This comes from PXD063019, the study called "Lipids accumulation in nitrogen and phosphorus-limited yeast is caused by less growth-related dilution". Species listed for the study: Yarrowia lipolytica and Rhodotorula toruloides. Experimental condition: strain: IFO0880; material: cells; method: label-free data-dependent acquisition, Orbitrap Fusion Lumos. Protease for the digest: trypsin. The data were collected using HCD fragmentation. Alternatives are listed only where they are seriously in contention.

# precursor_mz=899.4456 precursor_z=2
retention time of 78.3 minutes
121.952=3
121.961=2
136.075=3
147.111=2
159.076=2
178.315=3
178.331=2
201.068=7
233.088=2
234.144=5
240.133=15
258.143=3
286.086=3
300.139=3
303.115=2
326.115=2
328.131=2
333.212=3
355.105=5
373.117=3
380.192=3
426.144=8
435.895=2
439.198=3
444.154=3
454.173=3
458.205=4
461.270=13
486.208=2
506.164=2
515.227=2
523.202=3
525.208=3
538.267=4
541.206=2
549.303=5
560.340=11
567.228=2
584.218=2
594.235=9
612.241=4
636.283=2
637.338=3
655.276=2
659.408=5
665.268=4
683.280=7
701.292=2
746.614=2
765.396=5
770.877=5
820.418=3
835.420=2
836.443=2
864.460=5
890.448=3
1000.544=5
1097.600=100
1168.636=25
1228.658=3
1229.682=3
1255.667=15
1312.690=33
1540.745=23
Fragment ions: 147.111 (y(1)), 159.076 (b(2)), 234.144 (y(2)), 240.133 (b(3)-H2O), 258.143 (b(3)), 286.086 (internal-C(nem)G), 300.139 (internal-VC(nem)-CO), 326.115 (internal-PC(nem)), 328.131 (internal-VC(nem)), 333.212 (y(3)), 355.105 (internal-C(nem)GS-H2O), 373.117 (internal-C(nem)GS), 439.198 (internal-PC(nem)L), 444.154 (internal-C(nem)GSA), 461.270 (y(5)), 525.208 (b(5)-H2O), 538.267 (internal-PC(nem)LV), 549.303 (y(10) 2+), 560.340 (y(6)), 612.241 (b(6)-H2O), 637.338 (internal-PC(nem)LVV), 659.408 (y(7)), 683.280 (b(7)-H2O), 701.292 (b(7)), 770.877 (y(14) 2+), 820.418 (y(15) 2+), 890.448 (precursor-H2O 2+), 1000.544 (y(9)), 1097.600 (y(10)), 1168.636 (y(11)), 1255.667 (y(12)), 1312.690 (y(13)), 1540.745 (y(14))
Candidate: ASVC(nem)GSAPC(nem)LVVGAVSK
Confidence: very high, 99%
PTMs: N-ethylmaleimide on C4 and N-ethylmaleimide on C9; Molecular formula: C77H128N20O25S2; Calculated mass: 1796.8801 Da; Mass error: -1.9 ppm; Bonds covered: 13 of 16; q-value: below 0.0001; Termini: one end was not made by the enzyme; Order not fixed by the main ion series: A1-S2, C9-L10, G13-A14